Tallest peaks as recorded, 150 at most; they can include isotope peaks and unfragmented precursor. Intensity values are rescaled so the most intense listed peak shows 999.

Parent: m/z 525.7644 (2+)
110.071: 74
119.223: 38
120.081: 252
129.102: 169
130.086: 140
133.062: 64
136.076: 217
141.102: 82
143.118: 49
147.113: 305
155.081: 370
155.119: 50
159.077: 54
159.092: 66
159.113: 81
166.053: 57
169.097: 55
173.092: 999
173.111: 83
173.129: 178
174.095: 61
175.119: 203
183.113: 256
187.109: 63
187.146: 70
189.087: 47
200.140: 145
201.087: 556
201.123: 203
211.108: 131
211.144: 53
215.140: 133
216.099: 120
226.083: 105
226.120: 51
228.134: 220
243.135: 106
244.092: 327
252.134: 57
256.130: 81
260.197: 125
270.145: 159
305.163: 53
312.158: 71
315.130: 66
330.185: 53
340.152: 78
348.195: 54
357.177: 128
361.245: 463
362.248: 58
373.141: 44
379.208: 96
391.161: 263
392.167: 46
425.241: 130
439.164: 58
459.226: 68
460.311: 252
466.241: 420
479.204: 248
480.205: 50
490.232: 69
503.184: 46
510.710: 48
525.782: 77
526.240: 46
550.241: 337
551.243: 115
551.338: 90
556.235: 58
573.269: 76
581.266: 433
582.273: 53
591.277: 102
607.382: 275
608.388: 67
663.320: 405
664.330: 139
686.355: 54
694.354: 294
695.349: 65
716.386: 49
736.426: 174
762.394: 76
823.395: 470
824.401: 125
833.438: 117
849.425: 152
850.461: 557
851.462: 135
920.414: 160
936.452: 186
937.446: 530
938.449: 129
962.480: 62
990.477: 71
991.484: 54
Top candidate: INELDSGFR
ID confidence: confident, 99%
Also possible: none found
Calculated mass: 1049.5142 Da
Intensity explained: 26%
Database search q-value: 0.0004
From protein: Translin (TSN, Q15631)
Location: 174-182
Peptide ends: one end was not made by the enzyme
Order not fixed by the main ion series: G7-F8
Peak identities: y1 +R 175.119, y3 +GF 379.208, y4 +S 466.241, y5 +D 581.266, y6 +L 694.354, y7 +E 823.395, y8 +N 937.446, b2 +IN 228.134, b3 +E 357.177, y2-NH3 305.163, y8-NH3 920.414, b2-NH3 211.108, b3-NH3 340.152, a2 200.140, imm. F 120.081, y5 M+1 582.273, y7 M+1 824.401, y8 M+1 938.449

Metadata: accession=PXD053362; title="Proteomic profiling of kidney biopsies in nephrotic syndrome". The biological material was derived from Homo sapiens. Sample conditions: material: laser-microdissected kidney biopsy tissue (FFPE); clinical group: idiopathic nephrotic syndrome. The peptides come from proteins digested with trypsin. Acquired on Orbitrap Exploris 480 with HCD.